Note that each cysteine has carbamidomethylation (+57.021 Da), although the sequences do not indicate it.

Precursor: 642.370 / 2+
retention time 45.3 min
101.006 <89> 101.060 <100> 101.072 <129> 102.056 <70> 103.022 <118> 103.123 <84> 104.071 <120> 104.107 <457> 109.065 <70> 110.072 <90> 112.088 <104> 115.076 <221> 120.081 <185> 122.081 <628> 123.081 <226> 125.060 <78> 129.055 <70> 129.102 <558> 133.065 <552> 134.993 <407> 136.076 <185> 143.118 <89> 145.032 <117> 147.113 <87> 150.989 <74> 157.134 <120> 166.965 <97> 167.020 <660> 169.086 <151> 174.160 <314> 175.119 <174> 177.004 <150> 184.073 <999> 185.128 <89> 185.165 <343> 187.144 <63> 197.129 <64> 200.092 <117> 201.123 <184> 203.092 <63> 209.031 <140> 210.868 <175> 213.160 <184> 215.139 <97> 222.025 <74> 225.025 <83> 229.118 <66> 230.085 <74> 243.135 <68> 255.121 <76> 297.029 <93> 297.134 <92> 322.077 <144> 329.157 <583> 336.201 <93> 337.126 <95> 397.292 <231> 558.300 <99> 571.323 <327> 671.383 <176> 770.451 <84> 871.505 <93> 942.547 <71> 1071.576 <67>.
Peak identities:
| m/z | ion |
|---|---|
| 175.119 | y1 |
| 558.300 | y6 |
| 671.383 | y7 |
| 336.201 | y7++ |
| 770.451 | y8 |
| 871.505 | y9 |
| 942.547 | y10 |
| 1071.576 | y11 |
| 213.160 | b2 |
| 185.165 | a2 |
| 102.056 | imm. E |
| 112.088 | imm. R-NH3 |
Best hit: VLEATVIATGPGR, probability 0.90
Modified residues: none | Theoretical neutral mass: 1282.7245 Da | Intensity explained: 13% | Neutral mass: 1282.725 Da | Order not shown by the fragments: V1-L2, A8-G12

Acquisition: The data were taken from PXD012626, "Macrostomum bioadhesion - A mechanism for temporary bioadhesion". Species sampled: Macrostomum lignano. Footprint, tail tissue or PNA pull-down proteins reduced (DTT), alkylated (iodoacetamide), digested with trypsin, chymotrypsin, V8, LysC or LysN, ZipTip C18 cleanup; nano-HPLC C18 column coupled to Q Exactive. Sample conditions: strain: DV1. Digestion was done with trypsin. Acquired on Q Exactive with HCD.